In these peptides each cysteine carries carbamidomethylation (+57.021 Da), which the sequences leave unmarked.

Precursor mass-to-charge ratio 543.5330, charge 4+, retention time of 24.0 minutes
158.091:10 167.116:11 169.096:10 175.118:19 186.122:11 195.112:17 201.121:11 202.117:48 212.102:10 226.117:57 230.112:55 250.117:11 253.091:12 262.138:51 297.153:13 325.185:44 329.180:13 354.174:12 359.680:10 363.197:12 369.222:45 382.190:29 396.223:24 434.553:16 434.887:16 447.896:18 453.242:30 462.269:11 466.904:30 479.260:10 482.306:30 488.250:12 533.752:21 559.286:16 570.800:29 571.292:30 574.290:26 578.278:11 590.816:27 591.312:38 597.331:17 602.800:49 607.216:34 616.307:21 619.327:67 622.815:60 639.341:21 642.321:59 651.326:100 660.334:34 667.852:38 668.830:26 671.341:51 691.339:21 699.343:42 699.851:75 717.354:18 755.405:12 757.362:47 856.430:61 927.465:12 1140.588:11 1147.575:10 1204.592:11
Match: APQVYTIPPPK[+114.0317]EQM[+15.9949]AKDK, 60%; else APQVYTIPPPKEQM[+15.9949]AK[+114.0317]DK, 25%
Same sequence; the site is what is uncertain.
Matched peaks for the leading candidate: b2 = 169.096, y2 = 262.138, b3 = 297.153, internal PQV = 325.185, y6-H2O++ = 359.680, b4 = 396.223, y10+++ = 434.553, y10+++ isotope = 434.887, y11+++ = 466.904, internal PQVY = 488.250, b5 = 559.286, y9-CH4SO++ = 570.800, y9++ = 602.800, y10-CH4SO++ = 619.327, b6-H2O = 642.321, y10++ = 651.326, b6 = 660.334, y11-CH4SO++ = 667.852, y11-NH3++ = 691.339, y11++ = 699.851, b7-H2O = 755.405, y9-CH4SO = 1140.588, y9 = 1204.592

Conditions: The digestion used trypsin. Instrument = Q Exactive; fragmentation = HCD.